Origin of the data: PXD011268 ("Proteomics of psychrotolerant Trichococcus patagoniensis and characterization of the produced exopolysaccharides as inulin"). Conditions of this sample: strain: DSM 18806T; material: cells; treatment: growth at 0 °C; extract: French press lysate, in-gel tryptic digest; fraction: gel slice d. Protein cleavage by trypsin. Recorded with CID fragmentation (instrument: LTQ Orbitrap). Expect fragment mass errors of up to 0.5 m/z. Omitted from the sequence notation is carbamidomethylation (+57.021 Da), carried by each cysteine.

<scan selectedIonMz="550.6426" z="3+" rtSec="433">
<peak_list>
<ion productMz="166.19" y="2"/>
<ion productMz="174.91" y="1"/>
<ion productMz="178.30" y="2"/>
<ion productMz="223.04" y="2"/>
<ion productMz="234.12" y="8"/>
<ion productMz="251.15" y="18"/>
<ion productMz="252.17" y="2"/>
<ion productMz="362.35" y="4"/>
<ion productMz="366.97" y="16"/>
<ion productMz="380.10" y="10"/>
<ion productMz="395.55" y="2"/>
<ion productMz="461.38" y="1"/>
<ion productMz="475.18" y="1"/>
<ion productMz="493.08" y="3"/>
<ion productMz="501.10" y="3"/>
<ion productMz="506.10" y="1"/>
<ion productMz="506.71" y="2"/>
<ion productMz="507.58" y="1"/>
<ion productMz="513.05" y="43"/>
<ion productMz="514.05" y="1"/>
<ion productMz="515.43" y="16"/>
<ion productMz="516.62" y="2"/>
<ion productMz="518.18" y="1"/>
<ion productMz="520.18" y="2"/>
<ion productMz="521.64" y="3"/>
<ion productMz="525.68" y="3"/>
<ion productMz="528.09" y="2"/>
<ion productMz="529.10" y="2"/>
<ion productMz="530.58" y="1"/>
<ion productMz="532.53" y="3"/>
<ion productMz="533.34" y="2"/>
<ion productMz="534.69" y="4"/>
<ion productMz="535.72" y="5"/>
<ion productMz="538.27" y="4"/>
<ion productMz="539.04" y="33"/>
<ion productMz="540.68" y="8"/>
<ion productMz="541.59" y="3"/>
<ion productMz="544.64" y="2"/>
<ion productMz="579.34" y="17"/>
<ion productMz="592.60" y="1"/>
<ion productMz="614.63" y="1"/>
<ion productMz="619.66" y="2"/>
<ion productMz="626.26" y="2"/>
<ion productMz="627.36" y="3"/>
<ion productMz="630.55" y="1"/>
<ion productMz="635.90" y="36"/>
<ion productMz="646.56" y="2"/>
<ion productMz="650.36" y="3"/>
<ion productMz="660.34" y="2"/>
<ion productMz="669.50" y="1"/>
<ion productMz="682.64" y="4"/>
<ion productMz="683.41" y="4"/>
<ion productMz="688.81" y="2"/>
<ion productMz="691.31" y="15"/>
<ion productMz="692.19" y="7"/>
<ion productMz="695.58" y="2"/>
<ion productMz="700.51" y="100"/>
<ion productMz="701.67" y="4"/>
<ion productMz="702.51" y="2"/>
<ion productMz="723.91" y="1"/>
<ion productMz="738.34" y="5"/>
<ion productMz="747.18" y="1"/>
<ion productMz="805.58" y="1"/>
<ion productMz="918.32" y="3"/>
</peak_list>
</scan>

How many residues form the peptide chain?
14 amino acid residues.

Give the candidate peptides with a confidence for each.
* LHELKPAEGSRKER | 0.99

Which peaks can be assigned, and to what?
{"366.97": "y6++", "515.43": "y9++", "579.34": "y10++", "635.90": "y11++", "700.51": "y12++", "513.05": "y13+++", "251.15": "b2", "380.10": "b3", "493.08": "b4", "918.32": "b8", "738.34": "b13++", "691.31": "y12-H2O++"}